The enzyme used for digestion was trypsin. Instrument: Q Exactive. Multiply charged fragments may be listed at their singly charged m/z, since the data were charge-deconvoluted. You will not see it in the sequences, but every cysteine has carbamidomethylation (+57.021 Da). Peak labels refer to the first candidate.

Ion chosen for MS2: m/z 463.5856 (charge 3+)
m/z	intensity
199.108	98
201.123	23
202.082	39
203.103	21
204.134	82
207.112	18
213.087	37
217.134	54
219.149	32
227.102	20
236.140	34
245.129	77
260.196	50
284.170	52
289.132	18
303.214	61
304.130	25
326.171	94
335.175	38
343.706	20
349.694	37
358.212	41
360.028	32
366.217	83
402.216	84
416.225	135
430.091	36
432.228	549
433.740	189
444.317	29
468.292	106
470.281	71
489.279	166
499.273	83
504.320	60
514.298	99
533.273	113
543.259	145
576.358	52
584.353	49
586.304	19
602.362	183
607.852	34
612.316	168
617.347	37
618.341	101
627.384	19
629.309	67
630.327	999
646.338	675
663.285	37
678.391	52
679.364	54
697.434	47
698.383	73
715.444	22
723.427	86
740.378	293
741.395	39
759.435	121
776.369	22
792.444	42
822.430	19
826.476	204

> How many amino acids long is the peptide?
Its length is 12 residues.

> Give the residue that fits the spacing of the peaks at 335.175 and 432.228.
The separation is 97.053, consistent with proline (P) at residue mass 97.053.

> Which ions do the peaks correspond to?
204.134: y2, 335.175: y3, 432.228: y4, 533.273: y5, 630.327: y6, 289.132: b2, 402.216: b3, 499.273: b4, 646.338: b5, 612.316: y6-H2O, 629.309: b5-NH3, 618.341: a5, 199.108: internal PT, 217.134: internal PF-CO, 245.129: internal PF, 358.212: internal LPF

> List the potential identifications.
CKLPFLPTPMGK
Est. probability: 0.99

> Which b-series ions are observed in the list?
b2, b3, b4 and b5.

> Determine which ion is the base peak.
m/z 630.327 = y6; the last 6 residues (PTPMGK), charge 1+.

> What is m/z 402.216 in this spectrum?
At m/z 402.216: b3, corresponding to the first 3 residues (CKL), charge 1+.

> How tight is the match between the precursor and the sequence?
Since the calculated m/z is 463.5858, the error works out to -0.5 ppm.